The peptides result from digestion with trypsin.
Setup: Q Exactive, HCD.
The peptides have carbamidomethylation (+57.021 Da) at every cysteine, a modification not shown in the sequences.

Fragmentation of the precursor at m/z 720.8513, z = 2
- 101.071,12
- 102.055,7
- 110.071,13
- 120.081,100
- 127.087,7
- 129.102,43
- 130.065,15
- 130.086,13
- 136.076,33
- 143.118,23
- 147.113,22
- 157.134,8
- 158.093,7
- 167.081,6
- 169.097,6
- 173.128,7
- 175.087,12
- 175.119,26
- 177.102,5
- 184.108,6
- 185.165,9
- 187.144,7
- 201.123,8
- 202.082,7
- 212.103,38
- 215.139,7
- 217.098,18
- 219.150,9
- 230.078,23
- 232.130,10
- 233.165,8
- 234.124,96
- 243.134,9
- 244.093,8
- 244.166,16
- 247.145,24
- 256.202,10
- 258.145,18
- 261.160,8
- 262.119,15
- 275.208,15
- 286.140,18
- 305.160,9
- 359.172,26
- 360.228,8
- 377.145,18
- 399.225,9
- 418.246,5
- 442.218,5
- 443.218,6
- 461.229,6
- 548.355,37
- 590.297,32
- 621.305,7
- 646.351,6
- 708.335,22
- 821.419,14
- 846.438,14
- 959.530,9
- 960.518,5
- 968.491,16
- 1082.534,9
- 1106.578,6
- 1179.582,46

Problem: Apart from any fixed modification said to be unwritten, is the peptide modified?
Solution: No, nothing to report.

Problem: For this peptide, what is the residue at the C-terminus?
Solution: Lysine, written K.

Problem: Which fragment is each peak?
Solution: [(147.113, "y1"), (275.208, "y2"), (621.305, "y5"), (708.335, "y6"), (821.419, "y7"), (968.491, "y8"), (1082.534, "y9"), (1179.582, "y10"), (590.297, "y10++"), (262.119, "b2"), (359.172, "b3"), (129.102, "y1-H2O"), (130.086, "y1-NH3"), (234.124, "a2"), (173.128, "int LS-CO"), (184.108, "int PN-CO"), (201.123, "int LS"), (212.103, "int PN"), (233.165, "int FL-CO"), (261.160, "int FL"), (120.081, "immonium F")]

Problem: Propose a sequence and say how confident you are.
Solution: NFPNFLSACDKK (very strong, 99%)

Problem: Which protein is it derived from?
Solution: Protein S100-A7A (S100A7A, Q86SG5), residues 39 to 50; it is shared, with other genes numbering 1.

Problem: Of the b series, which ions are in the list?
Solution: b2 and b3.